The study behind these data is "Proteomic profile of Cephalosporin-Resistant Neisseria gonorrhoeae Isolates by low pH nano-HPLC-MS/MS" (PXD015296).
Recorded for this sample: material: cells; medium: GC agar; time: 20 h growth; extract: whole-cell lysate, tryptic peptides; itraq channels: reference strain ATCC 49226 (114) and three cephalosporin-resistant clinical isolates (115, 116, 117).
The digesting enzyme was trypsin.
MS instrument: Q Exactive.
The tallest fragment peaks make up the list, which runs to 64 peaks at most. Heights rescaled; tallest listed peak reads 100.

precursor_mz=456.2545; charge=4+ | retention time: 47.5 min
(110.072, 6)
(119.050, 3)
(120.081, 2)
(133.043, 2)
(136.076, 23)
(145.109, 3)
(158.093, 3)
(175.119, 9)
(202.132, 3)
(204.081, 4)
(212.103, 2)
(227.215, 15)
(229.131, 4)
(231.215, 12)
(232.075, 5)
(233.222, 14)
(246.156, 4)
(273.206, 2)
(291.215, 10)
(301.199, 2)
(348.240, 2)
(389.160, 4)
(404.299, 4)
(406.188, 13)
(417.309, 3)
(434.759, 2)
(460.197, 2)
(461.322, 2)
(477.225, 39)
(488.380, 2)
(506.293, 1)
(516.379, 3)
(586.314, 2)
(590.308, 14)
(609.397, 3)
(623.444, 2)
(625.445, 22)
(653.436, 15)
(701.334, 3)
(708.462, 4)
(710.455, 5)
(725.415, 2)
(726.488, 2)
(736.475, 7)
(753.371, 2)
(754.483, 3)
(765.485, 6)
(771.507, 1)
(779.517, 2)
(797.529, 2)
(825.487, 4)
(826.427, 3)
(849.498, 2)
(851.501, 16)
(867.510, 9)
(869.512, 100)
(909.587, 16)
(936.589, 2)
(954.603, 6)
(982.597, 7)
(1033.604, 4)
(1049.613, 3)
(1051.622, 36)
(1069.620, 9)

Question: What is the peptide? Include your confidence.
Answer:
* [iTRAQ4plex]-K[iTRAQ4plex]VHTDISYLAC[Carbamidomethyl]AR: near certain, 99%

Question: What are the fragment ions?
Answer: 869.512 b_5; 477.225 y_4; 1051.622 b_7-H2O; 136.076 imm Y; 625.445 a_3; 851.501 b_5-H2O; 653.436 b_3; 590.308 y_5; 406.188 y_3; 1069.620 b_7; 175.119 y_1; 736.475 b_4-H2O; 982.597 b_6; 954.603 a_6; 110.072 imm H; 232.075 internal-AC[Carbamidomethyl]; 204.081 internal-AC[Carbamidomethyl]-CO; 246.156 y_2; 389.160 y_3-NH3; 229.131 y_2-NH3; 754.483 b_4; 516.379 b_2; 417.309 b_1; 158.093 y_1-NH3; 145.109 tag ion; 726.488 a_4; 488.380 a_2; 753.371 y_6; 460.197 y_4-NH3; 133.043 imm C(cam)

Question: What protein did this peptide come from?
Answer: Bifunctional protein PutA (putA, A0AB74EAK9), residues 376 to 388 (other genes whose proteins hold it: 1).

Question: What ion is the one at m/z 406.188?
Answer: Assignment for m/z 406.188: y_3, i.e. the last 3 residues (CAR), charge 1+.

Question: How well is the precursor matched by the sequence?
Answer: The theoretical m/z is 456.2525, which gives an error of +4.3 ppm.

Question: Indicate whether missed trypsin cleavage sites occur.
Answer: The sequence shows 1: after K1.